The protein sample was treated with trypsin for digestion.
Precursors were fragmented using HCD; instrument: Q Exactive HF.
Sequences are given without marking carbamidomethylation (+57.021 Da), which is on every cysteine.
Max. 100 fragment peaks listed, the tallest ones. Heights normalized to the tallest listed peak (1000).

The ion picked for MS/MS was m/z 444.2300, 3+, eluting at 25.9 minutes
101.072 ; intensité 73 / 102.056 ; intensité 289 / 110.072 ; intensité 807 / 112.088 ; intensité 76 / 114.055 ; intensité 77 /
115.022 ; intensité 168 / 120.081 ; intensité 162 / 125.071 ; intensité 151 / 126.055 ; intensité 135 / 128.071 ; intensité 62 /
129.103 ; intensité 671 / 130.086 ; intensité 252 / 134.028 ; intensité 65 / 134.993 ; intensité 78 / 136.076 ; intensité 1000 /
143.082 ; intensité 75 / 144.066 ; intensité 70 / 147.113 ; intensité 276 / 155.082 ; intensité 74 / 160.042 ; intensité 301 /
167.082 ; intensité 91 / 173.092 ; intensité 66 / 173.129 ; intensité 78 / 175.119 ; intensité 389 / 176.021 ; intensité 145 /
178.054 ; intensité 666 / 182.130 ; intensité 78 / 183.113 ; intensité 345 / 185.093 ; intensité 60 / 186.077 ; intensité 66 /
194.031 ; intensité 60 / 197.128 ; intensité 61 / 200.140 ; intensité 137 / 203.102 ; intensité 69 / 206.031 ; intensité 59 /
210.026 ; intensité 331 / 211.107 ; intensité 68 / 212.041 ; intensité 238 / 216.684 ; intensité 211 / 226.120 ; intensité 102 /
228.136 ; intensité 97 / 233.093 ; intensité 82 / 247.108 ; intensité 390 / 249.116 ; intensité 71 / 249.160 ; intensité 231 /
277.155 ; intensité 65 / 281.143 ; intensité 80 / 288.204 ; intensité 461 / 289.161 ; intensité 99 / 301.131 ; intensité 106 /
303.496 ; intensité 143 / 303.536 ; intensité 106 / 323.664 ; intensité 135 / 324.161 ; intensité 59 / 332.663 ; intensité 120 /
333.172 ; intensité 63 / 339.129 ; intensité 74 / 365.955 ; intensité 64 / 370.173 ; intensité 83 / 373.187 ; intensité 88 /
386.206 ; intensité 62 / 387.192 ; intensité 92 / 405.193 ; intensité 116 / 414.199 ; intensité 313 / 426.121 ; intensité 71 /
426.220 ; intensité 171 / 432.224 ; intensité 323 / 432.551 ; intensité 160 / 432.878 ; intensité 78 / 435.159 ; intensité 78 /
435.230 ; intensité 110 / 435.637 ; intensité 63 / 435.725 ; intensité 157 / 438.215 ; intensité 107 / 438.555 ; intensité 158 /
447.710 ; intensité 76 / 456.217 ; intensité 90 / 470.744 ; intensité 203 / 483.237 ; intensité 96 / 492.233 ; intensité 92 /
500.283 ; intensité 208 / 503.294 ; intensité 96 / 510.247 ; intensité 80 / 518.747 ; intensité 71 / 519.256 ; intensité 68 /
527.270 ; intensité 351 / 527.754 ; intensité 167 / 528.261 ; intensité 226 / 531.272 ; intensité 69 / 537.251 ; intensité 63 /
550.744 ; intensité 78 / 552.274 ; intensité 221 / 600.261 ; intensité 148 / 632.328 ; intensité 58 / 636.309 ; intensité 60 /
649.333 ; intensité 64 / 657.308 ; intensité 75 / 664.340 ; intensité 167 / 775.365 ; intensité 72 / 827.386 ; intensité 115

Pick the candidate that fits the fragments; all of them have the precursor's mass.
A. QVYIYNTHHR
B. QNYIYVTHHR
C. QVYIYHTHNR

The answer is C, QVYIYHTHNR.

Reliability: confident
Ion assignments:
| m/z | ion |
|---|---|
| 101.07 | a1 |
| 110.07 | immonium H |
| 112.09 | immonium R-NH3 |
| 136.08 | immonium Y |
| 175.12 | y1 |
| 200.14 | a2 |
| 211.11 | b2-NH3 |
| 228.14 | b2 |
| 289.16 | y2 |
| 323.66 | y5-H2O²⁺ |
| 332.66 | y5²⁺ |
| 373.19 | b3-H2O |
| 405.19 | y6-H2O²⁺ |
| 414.20 | y6²⁺ |
| 426.22 | y3 |
| 438.22 | p-H2O³⁺ |
| 438.56 | p-NH3³⁺ |
| 470.74 | y7²⁺ |
| 510.25 | y4-NH3 |
| 527.27 | y4 |
| 552.27 | y8²⁺ |
| 649.33 | b5-H2O |
| 664.34 | y5 |
| 827.39 | y6 |